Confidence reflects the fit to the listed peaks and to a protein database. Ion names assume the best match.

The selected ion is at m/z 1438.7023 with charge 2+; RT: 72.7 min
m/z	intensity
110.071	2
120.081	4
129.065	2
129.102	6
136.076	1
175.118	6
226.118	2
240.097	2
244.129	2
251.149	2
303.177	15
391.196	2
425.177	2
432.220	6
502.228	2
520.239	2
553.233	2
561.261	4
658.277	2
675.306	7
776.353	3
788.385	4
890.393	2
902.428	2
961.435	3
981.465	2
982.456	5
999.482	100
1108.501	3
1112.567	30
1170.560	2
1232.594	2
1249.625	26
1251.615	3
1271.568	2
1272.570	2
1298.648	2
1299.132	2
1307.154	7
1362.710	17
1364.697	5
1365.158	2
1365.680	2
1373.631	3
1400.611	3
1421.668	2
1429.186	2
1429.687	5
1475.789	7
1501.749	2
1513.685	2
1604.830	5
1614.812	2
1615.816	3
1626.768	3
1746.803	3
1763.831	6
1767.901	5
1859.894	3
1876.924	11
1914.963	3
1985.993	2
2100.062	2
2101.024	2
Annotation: 175.118 = y_1+, 303.177 = y_2+, 432.220 = y_3+, 561.261 = y_4+, 675.306 = y_5+, 788.385 = y_6+, 902.428 = y_7+, 999.482 = y_8+, 1112.567 = y_9+, 1249.625 = y_10+, 1362.710 = y_11+, 1475.789 = y_12+, 1604.830 = y_13+, 1767.901 = y_14+, 1914.963 = y_15+, 1985.993 = y_16+, 2100.062 = y_17+, 1307.154 = y_21++, 391.196 = b_3+, 520.239 = b_4+, 776.353 = b_6+, 890.393 = b_7+, 961.435 = b_8+, 1108.501 = b_9+, 1271.568 = b_10+, 1400.611 = b_11+, 1513.685 = b_12+, 1626.768 = b_13+, 1763.831 = b_14+, 1876.924 = b_15+, 658.277 = y_5-NH3+, 981.465 = y_8-H2O+, 982.456 = y_8-NH3+, 1232.594 = y_10-NH3+, 1298.648 = y_21-NH3++, 502.228 = b_4-H2O+, 1746.803 = b_14-NH3+, 1859.894 = b_15-NH3+, 1429.186 = precursor-H2O++, 1429.687 = precursor-NH3++, 244.129 = internal N(+0.98)K, 251.149 = internal LH, 110.071 = imm. H, 120.081 = imm. F, 136.076 = imm. Y, 1272.570 = b_10+ isotope
Best match: FN(+0.98)KEQQNAFYEILHLPNLNEEQR with an M+1 precursor (0.90)
Formula: C128H191N35O41; Calculated mass: 2874.3937 Da; Share of listed intensity explained: 88%; Cleavages seen: 20 of 22; Source protein: Immunoglobulin G-binding protein A (spa, P38507); Location: 216-238; Species: Staphylococcus aureus; Stretches of unproven order: F1-N2

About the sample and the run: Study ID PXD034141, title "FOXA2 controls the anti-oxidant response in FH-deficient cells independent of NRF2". The sample was sourced from Mus musculus. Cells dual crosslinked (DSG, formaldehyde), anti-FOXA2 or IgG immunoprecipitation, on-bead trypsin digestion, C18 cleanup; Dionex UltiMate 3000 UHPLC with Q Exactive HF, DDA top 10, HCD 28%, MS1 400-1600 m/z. Sample conditions: strain: Fh1fl/fl cell line; material: cells; genotype: wild type (Fh1 floxed); time: 48 hours culture; extract: RIME immunoprecipitation, on-bead tryptic digest. enzyme=trypsin. The mass spectrometer used was Q Exactive HF, with HCD as the fragmentation method.